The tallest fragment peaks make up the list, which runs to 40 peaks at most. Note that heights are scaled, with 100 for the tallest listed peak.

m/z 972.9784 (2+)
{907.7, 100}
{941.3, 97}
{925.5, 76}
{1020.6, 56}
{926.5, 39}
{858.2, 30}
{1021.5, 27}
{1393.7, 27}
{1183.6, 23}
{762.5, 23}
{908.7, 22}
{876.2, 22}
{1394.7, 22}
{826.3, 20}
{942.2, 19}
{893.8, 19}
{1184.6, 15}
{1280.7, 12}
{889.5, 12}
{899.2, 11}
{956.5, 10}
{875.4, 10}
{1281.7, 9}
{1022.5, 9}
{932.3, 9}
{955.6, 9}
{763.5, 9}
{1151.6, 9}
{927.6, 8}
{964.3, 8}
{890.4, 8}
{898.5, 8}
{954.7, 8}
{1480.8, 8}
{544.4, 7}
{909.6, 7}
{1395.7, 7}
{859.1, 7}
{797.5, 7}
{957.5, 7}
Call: KGETKAFYPEEISSM[Oxidation]VL [0.99]
Modifications: oxidation on M15; Calculated monoisotopic mass: 1943.9550 Da; Matched intensity: 61%; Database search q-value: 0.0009; Source protein: Heat shock 70 kDa protein 1A (HSPA1A, P0DMV8); Position in protein: 108-124; Taxon: Homo sapiens
Peak annotations: b5 544.4, b7 762.5, b7 M+1 763.5, b15(2+) 858.2, b16-18(2+) 898.5, b16(2+) 907.7, b8 925.5, b8 M+1 926.5, precursor-18(2+) 964.3, y9 1020.6, y9 M+1 1021.5, b10 1151.6, y10 1183.6, y10 M+1 1184.6, b11 1280.7, b11 M+1 1281.7, b12 1393.7, b12 M+1 1394.7, b13 1480.8

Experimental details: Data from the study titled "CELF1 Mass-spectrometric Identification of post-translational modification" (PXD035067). The material is from Homo sapiens. Experimental condition: strain: MCF-10A; material: cells, GFP-CELF1 immunoprecipitate gel band; genotype: overexpression of GFP-tagged wild-type CELF1; extract: chymotrypsin digest. Proteolysis: chymotrypsin. The measurements used Orbitrap Fusion Lumos as the mass spectrometer and CID for fragmentation. Low-resolution MS/MS; allow 0.5 m/z on fragment masses.